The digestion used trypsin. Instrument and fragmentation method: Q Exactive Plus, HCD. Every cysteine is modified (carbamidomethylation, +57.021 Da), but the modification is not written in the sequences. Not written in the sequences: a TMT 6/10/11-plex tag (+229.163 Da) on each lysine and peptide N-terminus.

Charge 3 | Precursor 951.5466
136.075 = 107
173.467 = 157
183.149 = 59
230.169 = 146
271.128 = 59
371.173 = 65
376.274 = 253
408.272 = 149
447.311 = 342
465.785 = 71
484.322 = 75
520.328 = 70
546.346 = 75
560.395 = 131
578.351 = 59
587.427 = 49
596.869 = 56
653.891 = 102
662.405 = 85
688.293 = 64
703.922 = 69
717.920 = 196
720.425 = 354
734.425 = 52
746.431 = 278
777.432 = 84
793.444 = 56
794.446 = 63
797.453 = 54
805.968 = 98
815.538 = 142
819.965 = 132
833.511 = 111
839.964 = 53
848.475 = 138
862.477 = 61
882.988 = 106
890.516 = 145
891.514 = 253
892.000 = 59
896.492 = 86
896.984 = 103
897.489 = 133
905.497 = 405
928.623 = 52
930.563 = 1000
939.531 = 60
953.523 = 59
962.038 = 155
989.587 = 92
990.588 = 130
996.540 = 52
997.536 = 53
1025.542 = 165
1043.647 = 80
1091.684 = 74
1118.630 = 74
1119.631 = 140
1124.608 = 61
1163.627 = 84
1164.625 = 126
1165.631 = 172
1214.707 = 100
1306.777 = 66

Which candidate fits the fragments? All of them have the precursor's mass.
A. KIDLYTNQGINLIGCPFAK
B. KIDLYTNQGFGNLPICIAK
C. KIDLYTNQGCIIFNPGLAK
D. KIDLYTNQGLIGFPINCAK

It's B: KIDLYTNQGFGNLPICIAK.

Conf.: near certain
Marked peaks: 136.08 [Imm-Y] | 230.17 [cleaved tag] | 371.17 [int(PIC)] | 376.27 [y1] | 408.27 [b3^2+] | 447.31 [y2] | 465.79 [y6^2+] | 546.35 [b5^2+] | 560.40 [y3] | 587.43 [b1] | 596.87 [b6^2+] | 653.89 [b7^2+] | 717.92 [b8^2+] | 720.43 [y4] | 746.43 [b9^2+] | 815.54 [b3] | 819.97 [b10^2+] | 833.51 [y5] | 839.96 [b11-NH3^2+] | 848.48 [b11^2+] | 896.49 [b12-H2O^2+] | 896.98 [b12-NH3^2+] | 897.49 [b12-NH3^2+ M+1] | 905.50 [b12^2+] | 928.62 [b4] | 930.56 [y6] | 953.52 [b13-NH3^2+] | 962.04 [b13^2+] | 1043.65 [y7] | 1091.68 [b5] | 1124.61 [y18-H2O^2+] | 1214.71 [y9] | 1306.78 [b7]